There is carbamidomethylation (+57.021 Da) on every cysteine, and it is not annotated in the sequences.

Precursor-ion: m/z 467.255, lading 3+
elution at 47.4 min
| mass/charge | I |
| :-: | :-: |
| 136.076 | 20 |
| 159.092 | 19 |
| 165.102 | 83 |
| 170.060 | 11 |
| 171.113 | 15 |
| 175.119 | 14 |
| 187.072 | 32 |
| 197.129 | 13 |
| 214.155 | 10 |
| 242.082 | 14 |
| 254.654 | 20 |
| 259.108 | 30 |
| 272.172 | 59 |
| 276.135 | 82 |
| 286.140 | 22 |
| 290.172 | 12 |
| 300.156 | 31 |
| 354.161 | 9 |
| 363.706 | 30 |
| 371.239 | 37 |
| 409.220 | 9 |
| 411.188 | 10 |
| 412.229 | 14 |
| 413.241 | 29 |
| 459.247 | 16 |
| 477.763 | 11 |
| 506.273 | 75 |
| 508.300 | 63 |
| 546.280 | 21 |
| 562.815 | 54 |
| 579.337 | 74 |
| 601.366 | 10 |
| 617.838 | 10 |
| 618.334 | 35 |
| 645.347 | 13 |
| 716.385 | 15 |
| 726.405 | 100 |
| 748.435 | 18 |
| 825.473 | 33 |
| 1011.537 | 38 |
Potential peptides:
* FQIGEVFAHVPR	0.99
PTMs: none
Molecular formula: C66H98N18O16
Theoretical neutral mass: 1398.7408 Da
Peak annotations:
726.405	y6
276.135	b2
506.273	y9 2+
579.337	y5
508.300	y4
272.172	y2
562.815	y10 2+
1011.537	y9
371.239	y3
618.334	y11-NH3 2+
825.473	y7
187.072	int(GE)
300.156	int(IGE)
259.108	b2-NH3
363.706	y6 2+
413.241	y7 2+
286.140	int(GEV)
254.654	y4 2+
171.113	int(IG)
175.119	y1
197.129	int(VP)
290.172	y5 2+
477.763	y8 2+
617.838	y11-H2O 2+

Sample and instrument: The sample analysed here came from Arabidopsis thaliana. Conditions of this sample: material: whole seedlings; time: 11 days old. Proteins were digested with trypsin. The mass spectrometer used was Orbitrap Fusion Lumos, with HCD as the fragmentation method.